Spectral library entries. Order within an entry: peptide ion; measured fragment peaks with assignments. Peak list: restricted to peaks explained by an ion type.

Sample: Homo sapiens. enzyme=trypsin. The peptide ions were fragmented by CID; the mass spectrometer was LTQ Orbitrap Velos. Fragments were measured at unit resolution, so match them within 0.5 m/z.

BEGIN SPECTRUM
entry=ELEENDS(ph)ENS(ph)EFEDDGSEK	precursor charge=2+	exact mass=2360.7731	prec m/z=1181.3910
mass | I(rel) | Annotation
:--- | :--- | :---
420.2 | 367 | y4
535.3 | 407 | y5
632.2 | 276 | y6-H2O
650.4 | 742 | y6
712.4 | 196 | b6-H2O
779.4 | 635 | y7
926.4 | 999 | y8
927.3 | 482 | y8 isotope
1042.5 | 218 | b9-H3PO4
1055.6 | 231 | y9
1124.4 | 954 | y10-H3PO4
1132.5 | 977 | precursor-H3PO4++
1222.5 | 527 | y10
1223.5 | 216 | y10 isotope
1238.7 | 321 | y11-H3PO4
1239.5 | 218 | y11-H3PO4 isotope
1336.7 | 277 | y11
1338.6 | 213 | b11-H3PO4
1614.6 | 243 | b13-H3PO4 or y13-H2O
END SPECTRUM
Estimated confidence: 99%

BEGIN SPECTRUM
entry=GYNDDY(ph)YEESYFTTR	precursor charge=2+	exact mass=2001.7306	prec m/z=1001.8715
mass | I(rel) | Annotation
:--- | :--- | :---
377.2 | 350 | y3
450.2 | 82 | b4
506.3 | 39 | y4-H2O
524.3 | 673 | y4
525.3 | 218 | y4 isotope
547.3 | 34 | b5-H2O
548.2 | 47 | b5-NH3
687.3 | 525 | y5
688.3 | 131 | y5 isotope
774.3 | 999 | y6
775.3 | 365 | y6 isotope
790.2 | 150 | b6-H2O
791.1 | 153 | b6-NH3
808.2 | 121 | b6
809.3 | 49 | b6 isotope
885.4 | 60 | y7-H2O
892.1 | 163 | y13++
903.4 | 619 | y7
904.4 | 404 | y7 isotope
953.2 | 94 | b7-H2O
954.3 | 121 | b7-NH3
971.2 | 116 | b7
972.2 | 62 | b7 isotope
1014.5 | 63 | y8-H2O
1015.5 | 38 | y8-H2O isotope
1032.4 | 534 | y8
1033.4 | 256 | y8 isotope
1072.3 | 36 | a8
1082.3 | 43 | b8-H2O
1100.3 | 104 | b8
1101.3 | 71 | b8 isotope
1177.5 | 131 | y9-H2O
1195.5 | 713 | y9
1196.5 | 462 | y9 isotope
1211.5 | 58 | b9-H2O
1212.3 | 99 | b9-NH3
1213.5 | 35 | b9-NH3 isotope
1229.3 | 200 | b9
1230.3 | 145 | b9 isotope
1298.3 | 64 | b10-H2O
1299.3 | 81 | b10-NH3
1300.3 | 51 | b10-NH3 isotope
1316.4 | 72 | b10
1317.3 | 66 | b10 isotope
1438.5 | 241 | y10
1439.4 | 107 | y10 isotope
1461.4 | 81 | b11-H2O
1462.4 | 103 | b11-NH3
1479.4 | 128 | b11
1480.3 | 68 | b11 isotope
1553.5 | 113 | y11
1554.6 | 97 | y11 isotope
1608.5 | 51 | b12-H2O
1626.5 | 93 | b12
1668.6 | 140 | y12
1669.7 | 97 | y12 isotope
1727.5 | 55 | b13
END SPECTRUM
Estimated confidence: 99%

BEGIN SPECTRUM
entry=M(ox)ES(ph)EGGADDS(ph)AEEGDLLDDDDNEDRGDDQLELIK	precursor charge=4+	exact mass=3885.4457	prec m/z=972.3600
mass | I(rel) | Annotation
:--- | :--- | :---
589.1 | 27 | b6-H3PO4
660.2 | 33 | b7-H3PO4
743.4 | 53 | y6
758.3 | 31 | b7
780.0 | 99 | b15-H3PO4++
830.6 | 96 | y14++
836.5 | 118 | b16-H3PO4++
885.6 | 95 | b16++
945.6 | 152 | y16++
1003.3 | 999 | y17++
1030.4 | 41 | y9
1059.8 | 876 | y18++
1173.5 | 45 | y20++
1202.1 | 129 | y21++
1267.1 | 99 | y22++
1355.3 | 61 | b12
1356.4 | 33 | b12 isotope
1656.6 | 71 | b15
END SPECTRUM
Estimated confidence: 90%